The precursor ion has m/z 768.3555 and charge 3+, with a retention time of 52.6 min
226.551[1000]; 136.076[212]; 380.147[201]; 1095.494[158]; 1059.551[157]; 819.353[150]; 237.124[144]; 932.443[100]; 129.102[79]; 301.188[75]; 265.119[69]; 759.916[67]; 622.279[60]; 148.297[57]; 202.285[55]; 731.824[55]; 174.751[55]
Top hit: LKEEYSC[Carbamidomethyl]QAVYLDDEVADR (confidence 60%) / something else (confidence 40%)
Interpreted peaks:
819.353 y(7)
932.443 y(8)
1095.494 y(9)
380.147 EYS internal
136.076 immonium Y

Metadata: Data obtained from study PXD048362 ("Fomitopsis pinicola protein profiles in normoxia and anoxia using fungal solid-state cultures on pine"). Sample species: Fomitopsis pinicola. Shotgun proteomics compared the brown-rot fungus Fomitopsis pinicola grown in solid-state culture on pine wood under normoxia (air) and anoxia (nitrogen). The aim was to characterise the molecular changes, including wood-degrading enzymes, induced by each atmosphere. Proteins were cut into peptides with trypsin. Note that the instrument was Orbitrap Exploris 480.